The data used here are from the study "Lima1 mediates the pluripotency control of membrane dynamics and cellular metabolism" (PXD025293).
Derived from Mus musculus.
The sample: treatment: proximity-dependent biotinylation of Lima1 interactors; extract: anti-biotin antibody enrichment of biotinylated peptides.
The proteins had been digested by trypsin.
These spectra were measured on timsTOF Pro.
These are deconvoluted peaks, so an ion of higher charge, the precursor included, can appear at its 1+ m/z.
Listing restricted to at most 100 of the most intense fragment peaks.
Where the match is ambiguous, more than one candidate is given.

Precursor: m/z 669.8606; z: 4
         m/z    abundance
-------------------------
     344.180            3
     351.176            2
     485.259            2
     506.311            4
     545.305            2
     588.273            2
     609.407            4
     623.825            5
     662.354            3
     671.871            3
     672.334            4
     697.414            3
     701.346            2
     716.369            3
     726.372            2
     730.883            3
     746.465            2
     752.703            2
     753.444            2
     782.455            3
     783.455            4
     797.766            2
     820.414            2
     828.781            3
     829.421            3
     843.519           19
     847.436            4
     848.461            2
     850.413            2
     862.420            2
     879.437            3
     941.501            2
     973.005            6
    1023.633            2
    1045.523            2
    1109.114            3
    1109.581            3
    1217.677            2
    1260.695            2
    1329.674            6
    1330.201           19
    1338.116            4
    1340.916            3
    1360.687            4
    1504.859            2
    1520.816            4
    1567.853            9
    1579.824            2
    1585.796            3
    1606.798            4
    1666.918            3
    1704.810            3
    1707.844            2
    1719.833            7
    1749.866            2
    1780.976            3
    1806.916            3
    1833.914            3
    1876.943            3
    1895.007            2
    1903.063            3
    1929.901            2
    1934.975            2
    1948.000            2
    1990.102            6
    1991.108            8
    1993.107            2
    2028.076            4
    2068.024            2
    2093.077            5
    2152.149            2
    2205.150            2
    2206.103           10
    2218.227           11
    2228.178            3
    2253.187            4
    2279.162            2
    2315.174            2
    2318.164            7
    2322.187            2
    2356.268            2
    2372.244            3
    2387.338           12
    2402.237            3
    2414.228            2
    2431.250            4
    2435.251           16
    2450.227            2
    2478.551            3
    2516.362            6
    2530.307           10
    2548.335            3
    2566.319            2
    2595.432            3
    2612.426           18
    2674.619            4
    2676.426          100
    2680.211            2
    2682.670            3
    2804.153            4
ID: KLTEIFDYVHNVM(ox)NIPHHIIVK
Probability correct: 99%
Runners-up: none
Modifications: oxidation on M13; Elemental formula: C124H194N32O32S; Error: -4.7 ppm; Matched intensity: 46%; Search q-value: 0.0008; Protein match: Transcription termination factor 3, mitochondrial (Mterf3, Q8R3J4); Location: 324-345; Protein's organism: Mus musculus; Order taken from the database: T3-E4, I5-F6, D7-Y8, N14-I15, H18-I19
Fragment ions: 2676.426 prec, 843.519 y7, 2435.251 y20, 2530.307 b21, 1567.853 y13, 2318.164 b19, 973.005 y16++, 623.825 b10++, 672.334 b11-NH3++, 1606.798 b13, 2431.250 b20, 1360.687 b11, 2028.076 y17-CH4SO, 609.407 y5, 1833.914 b15, 697.414 int. PHHIIV, 1109.581 b9, 344.180 int. LTE, 1666.918 y14, 2548.335 y21, 485.259 int. IPHH, 2205.150 y18, 1217.677 y10, 746.465 y6, 2068.024 b17, 351.176 int. VHN, 2414.228 b20-NH3